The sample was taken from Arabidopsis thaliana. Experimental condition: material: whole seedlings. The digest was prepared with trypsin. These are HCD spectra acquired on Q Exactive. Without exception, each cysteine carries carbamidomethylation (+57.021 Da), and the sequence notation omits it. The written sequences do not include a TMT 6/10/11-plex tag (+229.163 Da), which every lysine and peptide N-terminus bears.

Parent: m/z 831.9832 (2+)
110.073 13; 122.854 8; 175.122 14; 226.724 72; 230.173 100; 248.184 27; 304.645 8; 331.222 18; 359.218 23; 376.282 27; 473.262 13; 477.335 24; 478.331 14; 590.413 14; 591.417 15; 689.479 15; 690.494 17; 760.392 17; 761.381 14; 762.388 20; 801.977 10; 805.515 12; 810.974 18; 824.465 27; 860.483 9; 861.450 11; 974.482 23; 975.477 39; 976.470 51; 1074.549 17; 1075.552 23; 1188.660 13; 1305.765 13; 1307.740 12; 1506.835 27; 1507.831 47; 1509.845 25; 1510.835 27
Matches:
1. ENTGEVDVLTK (near certain, 99%)
Molecular formula: C66[13C]8H125N15[15N]2O25 | Bond coverage: 7 of 10 | Species: Arabidopsis thaliana | Measured neutral mass: 1661.952 Da | Order taken from the database: T3-E5, V6-D7
Matched peaks: cleaved tag at 230.173, a1+ at 331.222, b1+ at 359.218, y1+ at 376.282, b2+ at 473.262, y2+ at 477.335, y2+ isotope at 478.331, y3+ at 590.413, y4+ at 689.479, b5+ at 760.392, b7+ at 974.482